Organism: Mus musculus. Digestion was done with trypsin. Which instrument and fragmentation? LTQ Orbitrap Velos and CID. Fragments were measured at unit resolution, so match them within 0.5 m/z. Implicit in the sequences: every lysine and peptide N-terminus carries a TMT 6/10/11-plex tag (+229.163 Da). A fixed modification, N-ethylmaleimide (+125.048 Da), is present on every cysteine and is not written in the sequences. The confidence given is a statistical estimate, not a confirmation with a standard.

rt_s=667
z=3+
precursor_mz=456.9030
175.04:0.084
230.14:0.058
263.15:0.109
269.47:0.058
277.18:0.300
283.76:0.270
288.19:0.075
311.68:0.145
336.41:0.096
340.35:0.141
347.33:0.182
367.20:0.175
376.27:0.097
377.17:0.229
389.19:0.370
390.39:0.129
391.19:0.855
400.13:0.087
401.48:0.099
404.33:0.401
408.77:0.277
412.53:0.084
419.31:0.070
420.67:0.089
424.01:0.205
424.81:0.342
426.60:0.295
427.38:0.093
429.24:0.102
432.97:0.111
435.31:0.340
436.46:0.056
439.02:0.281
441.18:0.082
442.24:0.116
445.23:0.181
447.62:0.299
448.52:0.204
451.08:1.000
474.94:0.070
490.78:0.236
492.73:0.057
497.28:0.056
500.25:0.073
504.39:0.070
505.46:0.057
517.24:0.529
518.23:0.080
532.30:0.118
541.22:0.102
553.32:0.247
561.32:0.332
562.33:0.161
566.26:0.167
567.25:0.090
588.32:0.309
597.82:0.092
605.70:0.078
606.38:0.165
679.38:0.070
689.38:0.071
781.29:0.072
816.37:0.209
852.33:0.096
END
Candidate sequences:
1. HGECAQTIR, probability 99%
Mass error: +3.9 ppm
Cleavages seen: 7 of 8
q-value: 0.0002
Stretches of unproven order: G2-E3
Fragment annotation: 175.04 -> y(1), 277.18 -> b(3) 2+, 288.19 -> y(2), 367.20 -> b(1), 389.19 -> y(3), 391.19 -> b(4) 2+, 408.77 -> y(6) 2+, 426.60 -> b(5) 2+, 451.08 -> precursor-H2O 3+, 490.78 -> b(6) 2+, 492.73 -> y(8)-H2O 2+, 500.25 -> y(4)-NH3, 517.24 -> y(4), 518.23 -> y(4) iso1, 532.30 -> b(7)-H2O 2+, 541.22 -> b(7) 2+, 553.32 -> b(3), 588.32 -> y(5), 597.82 -> b(8) 2+, 781.29 -> b(4), 816.37 -> y(6), 852.33 -> b(5)